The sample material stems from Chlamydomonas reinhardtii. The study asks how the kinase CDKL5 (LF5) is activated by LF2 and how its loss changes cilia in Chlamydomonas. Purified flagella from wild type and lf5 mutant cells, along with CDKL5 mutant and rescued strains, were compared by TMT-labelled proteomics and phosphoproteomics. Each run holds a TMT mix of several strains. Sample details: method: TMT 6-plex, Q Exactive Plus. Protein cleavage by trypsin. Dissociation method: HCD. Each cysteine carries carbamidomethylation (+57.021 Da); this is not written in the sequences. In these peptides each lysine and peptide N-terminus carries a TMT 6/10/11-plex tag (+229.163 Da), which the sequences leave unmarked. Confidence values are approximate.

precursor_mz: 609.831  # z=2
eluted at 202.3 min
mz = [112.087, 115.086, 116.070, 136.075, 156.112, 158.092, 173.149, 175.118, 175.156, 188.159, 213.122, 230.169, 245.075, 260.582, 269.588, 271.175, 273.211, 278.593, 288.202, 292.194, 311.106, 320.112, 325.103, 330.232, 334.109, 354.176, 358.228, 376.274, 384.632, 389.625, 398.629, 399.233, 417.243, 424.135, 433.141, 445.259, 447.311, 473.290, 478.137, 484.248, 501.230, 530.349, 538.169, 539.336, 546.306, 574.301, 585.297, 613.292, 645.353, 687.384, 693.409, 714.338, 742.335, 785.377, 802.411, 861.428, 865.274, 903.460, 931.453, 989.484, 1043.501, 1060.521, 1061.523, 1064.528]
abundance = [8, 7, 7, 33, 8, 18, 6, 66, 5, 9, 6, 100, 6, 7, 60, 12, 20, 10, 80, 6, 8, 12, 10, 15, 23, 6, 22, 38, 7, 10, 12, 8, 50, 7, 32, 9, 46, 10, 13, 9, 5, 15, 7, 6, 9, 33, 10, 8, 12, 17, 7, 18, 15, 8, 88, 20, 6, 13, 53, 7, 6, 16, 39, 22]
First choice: QSELDELR (prob. 99%)
Modifications: only the fixed ones
Intensity explained: 51%
Backbone bonds with an ion: 7 of 7
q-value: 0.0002
Neutral mass: 1217.647 Da
Stretches of unproven order: none
Fragment ions:
175.12 → y1
288.20 → y2
417.24 → y3
645.35 → y5
861.43 → y7
358.23 → b1
445.26 → b2
574.30 → b3
687.38 → b4
802.41 → b5
931.45 → b6
158.09 → y1-NH3
271.18 → y2-NH3
399.23 → y3-H2O
785.38 → b5-NH3
330.23 → a1
546.31 → a3
903.46 → a6
245.08 → int. DE
112.09 → imm(R-NH3)
230.17 → whole tag